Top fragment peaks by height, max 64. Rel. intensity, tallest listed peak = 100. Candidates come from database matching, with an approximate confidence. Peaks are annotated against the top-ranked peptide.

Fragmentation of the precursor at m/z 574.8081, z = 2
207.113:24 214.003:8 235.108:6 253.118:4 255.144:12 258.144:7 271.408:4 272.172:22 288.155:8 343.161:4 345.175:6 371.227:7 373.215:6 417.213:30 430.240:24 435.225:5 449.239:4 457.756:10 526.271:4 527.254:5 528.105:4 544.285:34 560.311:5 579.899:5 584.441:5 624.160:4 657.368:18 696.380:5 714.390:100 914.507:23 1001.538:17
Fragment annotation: [(714.39, "y7"), (544.29, "y5"), (417.21, "b3-H2O"), (430.24, "y4"), (207.11, "a2"), (914.51, "y8"), (272.17, "y2"), (657.37, "y6"), (1001.54, "y9"), (255.14, "y2-NH3"), (457.76, "y8^2+"), (288.16, "internal-SK[Lactyl]"), (371.23, "internal-K[Lactyl]GL"), (258.14, "internal-K[Lactyl]G"), (235.11, "b2"), (345.18, "internal-SK[Lactyl]G"), (373.22, "y3"), (435.23, "b3"), (696.38, "y7-H2O"), (527.25, "y5-NH3"), (526.27, "y5-H2O"), (449.24, "y8-NH3^2+")]
Possible peptides:
* FSK[Lactyl]GLNGTPR - 90%
Molecular formula: C50H81N15O16
Precursor error: +2.7 ppm
Bonds covered: 8 of 9
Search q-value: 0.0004
Taxon: Homo sapiens
Measured neutral mass: 1147.602 Da

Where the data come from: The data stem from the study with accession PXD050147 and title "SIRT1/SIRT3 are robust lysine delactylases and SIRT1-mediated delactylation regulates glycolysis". The material is from Homo sapiens. Conditions of this sample: strain: HepG2; material: cells; health: hepatoblastoma; genotype: SIRT1 knockout; extract: lysine lactylation peptide enrichment (pan anti-Kla). The enzyme used for digestion was trypsin. Fragmentation by HCD; spectra measured on Q Exactive HF.